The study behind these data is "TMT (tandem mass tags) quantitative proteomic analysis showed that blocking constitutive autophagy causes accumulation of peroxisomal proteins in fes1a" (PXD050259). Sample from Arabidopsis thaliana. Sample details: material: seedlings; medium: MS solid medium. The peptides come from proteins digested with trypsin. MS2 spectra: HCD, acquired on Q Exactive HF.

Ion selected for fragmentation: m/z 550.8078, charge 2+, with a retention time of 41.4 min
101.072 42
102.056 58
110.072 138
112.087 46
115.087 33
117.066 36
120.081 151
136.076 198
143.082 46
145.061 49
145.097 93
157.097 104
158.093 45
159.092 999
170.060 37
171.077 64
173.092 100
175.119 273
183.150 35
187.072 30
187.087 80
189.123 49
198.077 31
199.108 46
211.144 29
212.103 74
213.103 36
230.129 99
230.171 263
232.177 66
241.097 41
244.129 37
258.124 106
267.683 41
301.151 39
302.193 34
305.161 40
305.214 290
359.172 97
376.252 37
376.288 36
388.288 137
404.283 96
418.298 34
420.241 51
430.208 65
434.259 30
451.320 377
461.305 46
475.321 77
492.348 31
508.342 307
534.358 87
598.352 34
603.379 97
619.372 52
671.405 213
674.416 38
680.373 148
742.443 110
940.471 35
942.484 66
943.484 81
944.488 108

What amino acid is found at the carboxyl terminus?
Lysine, K.

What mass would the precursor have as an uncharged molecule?
Neutral mass = 2 × (m/z − 1.00728) = 1099.601 Da.

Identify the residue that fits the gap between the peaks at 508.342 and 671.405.
They sit 163.063 apart, and that matches tyrosine (Y) (residue mass 163.063).

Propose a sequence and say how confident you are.
TAWAYGK[TMTpro] (strong, 95%)

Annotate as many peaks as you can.
136.076 = Y immonium, 145.097 = a2+, 159.092 = W immonium, 173.092 = b2+, 305.214 = whole tag, 359.172 = b3+, 430.208 = b4+, 451.320 = y1+, 508.342 = y2+, 671.405 = y3+, 742.443 = y4+

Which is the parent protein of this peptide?
Methionine S-methyltransferase (MMT1, Q9LTB2), residues 340 to 346 (other genes whose proteins hold it: 2).

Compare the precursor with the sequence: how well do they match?
Taking 550.8066 as the calculated m/z, the error equals +2.1 ppm.